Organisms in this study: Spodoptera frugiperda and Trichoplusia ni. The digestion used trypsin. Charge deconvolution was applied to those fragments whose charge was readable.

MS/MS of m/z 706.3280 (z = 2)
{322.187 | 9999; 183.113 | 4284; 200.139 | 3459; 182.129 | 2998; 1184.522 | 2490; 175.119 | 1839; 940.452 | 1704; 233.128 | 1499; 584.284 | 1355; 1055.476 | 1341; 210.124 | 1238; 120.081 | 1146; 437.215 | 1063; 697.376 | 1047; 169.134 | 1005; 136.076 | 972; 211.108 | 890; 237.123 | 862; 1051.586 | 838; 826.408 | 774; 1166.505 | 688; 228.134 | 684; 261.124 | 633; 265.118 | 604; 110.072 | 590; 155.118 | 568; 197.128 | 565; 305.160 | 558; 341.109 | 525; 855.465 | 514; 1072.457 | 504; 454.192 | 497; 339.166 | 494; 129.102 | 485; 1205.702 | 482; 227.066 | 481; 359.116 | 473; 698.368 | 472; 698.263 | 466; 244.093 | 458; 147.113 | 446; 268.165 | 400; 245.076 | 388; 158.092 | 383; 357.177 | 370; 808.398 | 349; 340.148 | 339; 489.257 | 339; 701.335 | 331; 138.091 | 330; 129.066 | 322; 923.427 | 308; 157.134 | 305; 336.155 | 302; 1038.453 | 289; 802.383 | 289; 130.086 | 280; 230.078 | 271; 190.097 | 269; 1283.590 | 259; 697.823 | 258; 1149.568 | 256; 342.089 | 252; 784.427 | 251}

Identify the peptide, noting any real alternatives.
* QVEDNELFDFR (99%)

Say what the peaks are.
120.081: F immonium
158.092: y1-NH3
175.119: y1
200.139: a2
210.124: b2-H2O
211.108: b2-NH3
227.066: internal ED-H2O
228.134: b2
230.078: internal DN
244.093: internal NE
245.076: internal ED
305.160: y2-NH3
322.187: y2
339.166: b3-H2O
340.148: b3-NH3
357.177: b3
437.215: y3
454.192: b4-H2O
584.284: y4
698.263: b6-NH3
808.398: y6-H2O
826.408: y6
923.427: y7-NH3
940.452: y7
1038.453: y8-NH3
1055.476: y8
1072.457: b9-H2O
1166.505: y9-H2O
1184.522: y9
1283.590: y10

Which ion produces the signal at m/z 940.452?
m/z 940.452 = y7; the last 7 residues (NELFDFR), charge 1+.